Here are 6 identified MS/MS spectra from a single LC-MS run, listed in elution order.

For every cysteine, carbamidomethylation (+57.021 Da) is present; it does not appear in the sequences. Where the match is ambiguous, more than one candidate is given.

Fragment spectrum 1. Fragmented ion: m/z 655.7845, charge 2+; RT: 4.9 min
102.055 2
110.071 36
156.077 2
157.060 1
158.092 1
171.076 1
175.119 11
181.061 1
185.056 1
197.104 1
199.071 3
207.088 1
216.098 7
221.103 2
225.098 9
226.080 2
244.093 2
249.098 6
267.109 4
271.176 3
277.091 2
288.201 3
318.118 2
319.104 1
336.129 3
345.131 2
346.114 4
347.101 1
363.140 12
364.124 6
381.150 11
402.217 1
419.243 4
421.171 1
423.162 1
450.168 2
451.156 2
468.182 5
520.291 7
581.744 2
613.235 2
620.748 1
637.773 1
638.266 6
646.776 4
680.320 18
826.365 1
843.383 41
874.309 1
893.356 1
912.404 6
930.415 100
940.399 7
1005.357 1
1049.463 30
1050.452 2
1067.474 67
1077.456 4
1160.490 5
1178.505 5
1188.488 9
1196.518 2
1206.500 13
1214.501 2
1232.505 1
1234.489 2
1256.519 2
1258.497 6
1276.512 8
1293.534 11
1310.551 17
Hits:
  NEHSYCTMIR - 99%
Fragment ions:
930.415,y7
1067.474,y8
843.383,y6
110.071,H immonium
1049.463,y8-H2O
680.320,y5
1310.551,parent
363.140,b3-H2O
175.119,y1
381.150,b3
225.098,internal HS
216.098,a2
520.291,y4
912.404,y7-H2O
364.124,b3-NH3
249.098,internal EH-H2O
468.182,b4
1178.505,y9-H2O
267.109,internal EH
646.776,parent-H2O(2+)
419.243,y3
271.176,y2-NH3
288.201,y2
1196.518,y9
226.080,b2-H2O
102.055,E immonium
244.093,b2
451.156,b4-NH3
450.168,b4-H2O
1050.452,y8-NH3
613.235,b5-H2O
197.104,internal HS-CO
1005.357,b8-H2O
402.217,y3-NH3
158.092,y1-NH3
207.088,internal HS-H2O
874.309,b7-H2O

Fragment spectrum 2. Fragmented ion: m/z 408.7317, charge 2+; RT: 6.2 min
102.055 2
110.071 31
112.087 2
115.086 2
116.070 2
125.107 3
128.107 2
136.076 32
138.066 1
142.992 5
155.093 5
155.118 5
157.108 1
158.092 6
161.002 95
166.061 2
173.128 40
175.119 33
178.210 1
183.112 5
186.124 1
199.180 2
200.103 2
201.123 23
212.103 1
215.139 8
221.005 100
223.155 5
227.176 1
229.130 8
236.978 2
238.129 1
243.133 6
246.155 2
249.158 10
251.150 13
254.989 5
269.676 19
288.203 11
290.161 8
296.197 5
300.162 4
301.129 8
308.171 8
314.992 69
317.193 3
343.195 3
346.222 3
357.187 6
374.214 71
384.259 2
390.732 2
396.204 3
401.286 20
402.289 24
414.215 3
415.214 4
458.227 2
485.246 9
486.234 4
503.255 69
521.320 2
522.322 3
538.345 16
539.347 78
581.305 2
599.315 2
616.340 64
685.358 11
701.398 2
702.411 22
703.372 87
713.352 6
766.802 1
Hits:
  LSLEGAAR - 99%
Fragment ions:
703.372,y7
374.214,y4
503.255,y5
616.340,y6
173.128,a2
175.119,y1
201.123,b2
685.358,y7-H2O
485.246,y5-H2O
215.139,internal LE-CO
229.130,y2-NH3
243.133,internal LE
158.092,y1-NH3
357.187,y4-NH3
183.112,b2-H2O
296.197,b3-H2O
486.234,y5-NH3
317.193,y3
112.087,R-NH3 immonium
599.315,y6-NH3
246.155,y2
200.103,internal GAA
102.055,E immonium
157.108,y1-H2O

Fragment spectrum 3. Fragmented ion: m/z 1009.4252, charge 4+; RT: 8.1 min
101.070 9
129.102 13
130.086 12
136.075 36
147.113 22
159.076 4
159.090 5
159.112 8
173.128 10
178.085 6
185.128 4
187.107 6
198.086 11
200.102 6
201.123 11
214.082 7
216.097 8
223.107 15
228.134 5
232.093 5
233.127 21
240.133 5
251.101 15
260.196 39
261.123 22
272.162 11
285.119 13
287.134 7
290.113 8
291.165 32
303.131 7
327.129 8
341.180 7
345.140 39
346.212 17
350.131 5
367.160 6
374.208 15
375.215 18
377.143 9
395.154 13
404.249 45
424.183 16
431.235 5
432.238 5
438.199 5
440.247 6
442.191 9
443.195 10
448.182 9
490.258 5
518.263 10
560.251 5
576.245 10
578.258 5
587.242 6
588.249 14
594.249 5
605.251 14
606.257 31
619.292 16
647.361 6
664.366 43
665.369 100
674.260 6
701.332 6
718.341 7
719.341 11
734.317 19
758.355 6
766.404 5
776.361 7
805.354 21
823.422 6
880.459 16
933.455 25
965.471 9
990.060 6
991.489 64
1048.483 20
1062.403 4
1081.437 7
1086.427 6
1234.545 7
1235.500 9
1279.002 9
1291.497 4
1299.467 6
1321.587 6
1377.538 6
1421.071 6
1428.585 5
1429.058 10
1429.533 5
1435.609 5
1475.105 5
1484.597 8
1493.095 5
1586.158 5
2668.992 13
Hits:
  YSGSAQSLASVQSVNSCHSCACGNSNSWDKADEDDIK - 90%
Fragment ions:
260.196,y2
136.075,Y immonium
933.455,y8
147.113,y1
805.354,y7
1048.483,y9
734.317,y6
619.292,y5
223.107,a2
251.101,b2
129.102,y1-H2O
395.154,b4
130.086,y1-NH3
272.162,internal SLA
198.086,internal GSA-H2O
576.245,b6-H2O
377.143,b4-H2O
448.182,b5-H2O
101.070,Q immonium
216.097,internal GSA
290.113,b3-H2O
287.134,internal SAQ
214.082,internal SGS-H2O
303.131,internal SGSA
776.361,b8-H2O
1234.545,y10
367.160,a4
1086.427,y19(2+)
1321.587,y11
594.249,b6
232.093,internal SGS
159.090,W immonium

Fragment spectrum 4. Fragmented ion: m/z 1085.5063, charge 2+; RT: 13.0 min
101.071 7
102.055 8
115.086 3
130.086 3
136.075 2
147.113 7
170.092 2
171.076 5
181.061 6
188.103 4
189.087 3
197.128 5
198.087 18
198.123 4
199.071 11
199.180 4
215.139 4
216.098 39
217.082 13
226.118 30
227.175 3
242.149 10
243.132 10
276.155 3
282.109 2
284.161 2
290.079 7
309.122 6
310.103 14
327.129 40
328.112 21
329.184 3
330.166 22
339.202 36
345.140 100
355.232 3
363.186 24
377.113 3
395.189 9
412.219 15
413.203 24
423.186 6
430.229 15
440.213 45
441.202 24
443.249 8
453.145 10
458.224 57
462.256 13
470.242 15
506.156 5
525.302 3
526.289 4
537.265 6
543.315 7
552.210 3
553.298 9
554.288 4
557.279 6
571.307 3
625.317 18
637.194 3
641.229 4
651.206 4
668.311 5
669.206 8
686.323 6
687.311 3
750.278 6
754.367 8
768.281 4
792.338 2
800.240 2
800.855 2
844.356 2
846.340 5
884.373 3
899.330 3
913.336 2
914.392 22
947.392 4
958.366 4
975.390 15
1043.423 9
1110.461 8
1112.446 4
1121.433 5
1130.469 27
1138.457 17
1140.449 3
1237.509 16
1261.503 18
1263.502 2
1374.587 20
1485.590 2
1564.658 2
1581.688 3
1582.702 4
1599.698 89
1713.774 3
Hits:
  QSEIIPQLMSECEYVSEK - 99%
Fragment ions:
345.140,b3
1599.698,y13
458.224,b4
440.213,b4-H2O
327.129,b3-H2O
216.098,b2
339.202,internal IPQ
226.118,internal PQ
1130.469,y9
363.186,y3
330.166,internal SEI
914.392,y7
328.112,b3-NH3
1374.587,y11
198.087,b2-H2O
1261.503,y10
625.317,y5
430.229,a4
470.242,internal PQLM
217.082,internal SE
462.256,y4
199.071,b2-NH3
453.145,internal CEY
243.132,internal EI
242.149,internal QL
553.298,b5-H2O
443.249,internal SEII
102.055,E immonium
754.367,y6
543.315,a5
290.079,internal EC
101.071,a1
147.113,y1
506.156,internal SECE
188.103,a2
199.180,internal II-CO
1582.702,y13-H2O 13C
198.123,internal PQ-CO
1112.446,y9-H2O
215.139,internal EI-CO
1581.688,y13-H2O
377.113,internal SEC
276.155,y2
552.210,internal CEYV
227.175,internal II
189.087,internal SE-CO
571.307,b5
130.086,y1-NH3
136.075,Y immonium

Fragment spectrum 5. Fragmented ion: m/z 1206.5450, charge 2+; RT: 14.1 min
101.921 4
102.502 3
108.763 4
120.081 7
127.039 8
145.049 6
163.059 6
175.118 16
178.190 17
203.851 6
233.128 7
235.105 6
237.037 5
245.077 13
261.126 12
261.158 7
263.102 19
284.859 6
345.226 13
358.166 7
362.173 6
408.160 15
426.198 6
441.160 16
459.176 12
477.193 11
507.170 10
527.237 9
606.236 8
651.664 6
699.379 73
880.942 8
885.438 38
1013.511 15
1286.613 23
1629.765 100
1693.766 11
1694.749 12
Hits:
  EDVDFLPYM[+15.9949]SWQGEPQEAVR - 99%
Fragment ions:
1629.765,y14-CH4SO
699.379,y6
885.438,y8
1286.613,y11
263.102,internal DF
175.118,y1
441.160,b4-H2O
408.160,internal PYM[+15.9949]
1013.511,y9
345.226,y3
245.077,b2
261.126,internal PY
459.176,b4
1693.766,y14
606.236,b5
261.158,internal FL
233.128,internal PY-CO
120.081,F immonium
426.198,internal PQEA
362.173,internal VDF

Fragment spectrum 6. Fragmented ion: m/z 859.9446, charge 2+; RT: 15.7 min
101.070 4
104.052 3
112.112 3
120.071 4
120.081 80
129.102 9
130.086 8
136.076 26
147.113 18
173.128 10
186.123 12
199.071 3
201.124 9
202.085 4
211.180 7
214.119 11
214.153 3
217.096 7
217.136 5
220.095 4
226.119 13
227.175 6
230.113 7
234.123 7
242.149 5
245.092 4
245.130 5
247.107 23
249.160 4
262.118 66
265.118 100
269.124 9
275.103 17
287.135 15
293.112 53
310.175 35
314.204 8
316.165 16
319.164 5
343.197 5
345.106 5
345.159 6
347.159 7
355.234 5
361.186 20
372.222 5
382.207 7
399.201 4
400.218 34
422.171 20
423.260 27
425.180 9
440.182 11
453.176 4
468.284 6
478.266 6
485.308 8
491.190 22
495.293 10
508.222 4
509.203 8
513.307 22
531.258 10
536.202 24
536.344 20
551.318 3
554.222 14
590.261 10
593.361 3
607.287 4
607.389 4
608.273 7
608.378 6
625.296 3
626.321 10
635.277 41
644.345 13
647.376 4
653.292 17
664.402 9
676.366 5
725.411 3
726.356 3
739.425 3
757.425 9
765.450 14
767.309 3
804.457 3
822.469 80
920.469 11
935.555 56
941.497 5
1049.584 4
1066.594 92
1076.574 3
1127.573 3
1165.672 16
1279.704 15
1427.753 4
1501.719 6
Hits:
  EYFNVMLGTQLLYK - 99%
Fragment ions:
265.118,a2
1066.594,y9
822.469,y7
120.081,F immonium
262.118,internal FN
935.555,y8
293.112,b2
635.277,b5-H2O
310.175,y2
400.218,internal LGTQ
423.260,y3
136.076,Y immonium
422.171,b3-H2O
361.186,internal FNV
536.344,y4
147.113,y1
275.103,b2-H2O
653.292,b5
1165.672,y10
287.135,internal GTQ
1279.704,y11
765.450,y6
554.222,b4
186.123,internal NV-CO
440.182,b3
214.119,internal NV
129.102,y1-H2O
664.402,y5
425.180,internal YFN
269.124,internal GTQ-H2O
130.086,y1-NH3
234.123,internal FN-CO
230.113,internal TQ
345.159,internal NVM
227.175,internal LL
468.284,y8(2+)
343.197,internal TQL
242.149,internal QL
355.234,internal QLL
245.130,internal ML
217.136,internal ML-CO
101.070,Q immonium
647.376,y5-NH3
625.296,a5
804.457,y7-H2O
214.153,internal QL-CO
104.052,M immonium
767.309,b6-NH3

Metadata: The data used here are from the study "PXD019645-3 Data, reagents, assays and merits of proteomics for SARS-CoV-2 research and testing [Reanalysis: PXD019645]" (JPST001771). Sample details: material: cells. Protein digestion was performed with trypsin. Measurements were performed with Orbitrap Fusion Lumos as the instrument.